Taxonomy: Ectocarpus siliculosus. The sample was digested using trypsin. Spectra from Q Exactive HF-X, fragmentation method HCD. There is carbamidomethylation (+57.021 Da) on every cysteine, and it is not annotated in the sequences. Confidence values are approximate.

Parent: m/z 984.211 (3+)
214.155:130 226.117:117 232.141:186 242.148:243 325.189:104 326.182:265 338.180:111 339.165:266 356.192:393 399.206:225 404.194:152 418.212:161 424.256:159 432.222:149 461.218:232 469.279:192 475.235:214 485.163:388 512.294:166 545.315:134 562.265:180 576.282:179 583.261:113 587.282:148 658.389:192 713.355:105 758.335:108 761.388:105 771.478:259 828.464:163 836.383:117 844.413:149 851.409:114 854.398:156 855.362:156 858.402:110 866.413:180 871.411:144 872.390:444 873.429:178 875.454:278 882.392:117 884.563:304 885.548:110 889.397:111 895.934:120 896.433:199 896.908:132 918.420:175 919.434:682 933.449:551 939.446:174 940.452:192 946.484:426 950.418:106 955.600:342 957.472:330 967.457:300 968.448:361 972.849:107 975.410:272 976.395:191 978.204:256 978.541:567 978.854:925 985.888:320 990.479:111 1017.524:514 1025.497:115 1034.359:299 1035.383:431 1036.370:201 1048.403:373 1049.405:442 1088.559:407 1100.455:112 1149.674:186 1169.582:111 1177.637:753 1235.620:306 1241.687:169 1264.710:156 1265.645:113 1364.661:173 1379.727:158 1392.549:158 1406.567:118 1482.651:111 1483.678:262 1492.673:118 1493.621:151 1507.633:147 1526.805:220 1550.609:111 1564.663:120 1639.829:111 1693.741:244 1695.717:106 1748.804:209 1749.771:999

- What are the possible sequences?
  #1 QLNIKPQVDKFIFDDGHAIILLAEGR | confident

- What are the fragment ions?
  214.155: a2
232.141: y2
242.148: b2
325.189: internal PQV
338.180: b3-H2O
339.165: b3-NH3
356.192: b3
432.222: y4
469.279: b4
545.315: y5
658.389: y6
771.478: y7
884.563: y8
955.600: y9
978.204: p-H2O+++
978.541: p-NH3+++
1149.674: y11
1177.637: y21++
1241.687: y22++
1264.710: y12
1379.727: y13
1526.805: y14

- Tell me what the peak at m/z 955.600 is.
  You are looking at y9 at m/z 955.600, which corresponds to the last 9 residues (AIILLAEGR), charge 1+.

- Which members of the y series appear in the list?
  y2, y4, y5, y6, y7, y8, y9, y11, y12, y13, y14, y21 and y22.